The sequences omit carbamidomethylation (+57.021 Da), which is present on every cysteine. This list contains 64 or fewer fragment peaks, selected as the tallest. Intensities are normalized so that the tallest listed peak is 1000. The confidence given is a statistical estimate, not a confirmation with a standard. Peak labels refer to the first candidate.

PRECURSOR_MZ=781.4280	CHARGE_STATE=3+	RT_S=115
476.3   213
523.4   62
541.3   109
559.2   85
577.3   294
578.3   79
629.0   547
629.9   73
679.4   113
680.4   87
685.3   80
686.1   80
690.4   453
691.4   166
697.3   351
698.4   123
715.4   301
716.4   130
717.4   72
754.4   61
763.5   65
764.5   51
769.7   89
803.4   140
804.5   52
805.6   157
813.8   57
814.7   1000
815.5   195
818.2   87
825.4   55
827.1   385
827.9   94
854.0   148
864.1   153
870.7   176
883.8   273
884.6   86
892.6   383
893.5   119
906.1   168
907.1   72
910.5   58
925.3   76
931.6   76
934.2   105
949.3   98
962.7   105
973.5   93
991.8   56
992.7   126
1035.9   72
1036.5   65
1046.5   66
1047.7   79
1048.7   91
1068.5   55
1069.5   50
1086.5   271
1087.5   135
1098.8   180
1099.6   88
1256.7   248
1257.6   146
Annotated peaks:
y4	476.3
b6-H2O	541.3
b6 or y5-H2O	559.2
y5	577.3
y5 isotope	578.3
y11(2+)	629.0
y12(2+)	685.3
y6	690.4
y6 isotope	691.4
b8-H2O or b15-H2O(2+)	697.3
b8	715.4
b8 isotope	716.4
b9-H2O	754.4
y7	803.4
y7 isotope	804.5
y15(2+)	814.7
b17(2+)	827.1
y16(2+)	864.1
y17(2+)	892.6
y8	931.6
b19(2+)	934.2
y18(2+)	949.3
b11	973.5
y19(2+)	992.7
y20(2+)	1035.9
y9	1046.5
b12-H2O	1068.5
b12	1086.5
b12 isotope	1087.5
b22(2+)	1098.8
y11	1256.7
y11 isotope	1257.6
First choice: ASISSLGVGSNLPLDQLLTDLTK
Match probability: 99%
Competing matches: none
Modified residues: none
Monoisotopic mass: 2341.2741 Da
Precursor error: -5.1 ppm
Matched intensity: 68%
Bonds covered: 15 of 22
Observed mass: 2341.262 Da
Order taken from the database: A1-I3, G9-N11, P13-L14, D20-T22

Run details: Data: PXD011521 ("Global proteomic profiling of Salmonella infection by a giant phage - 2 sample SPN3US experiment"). The study profiles the proteome of Salmonella enterica serovar Typhimurium cells infected with the giant phage SPN3US. It compares them with an uninfected culture at 20 minutes post infection. Each sample's gel lane was cut into six slices that were analysed separately. The proteins underwent trypsin digestion. Recorded on LTQ Orbitrap Velos. Expect fragment mass errors of up to 0.5 m/z.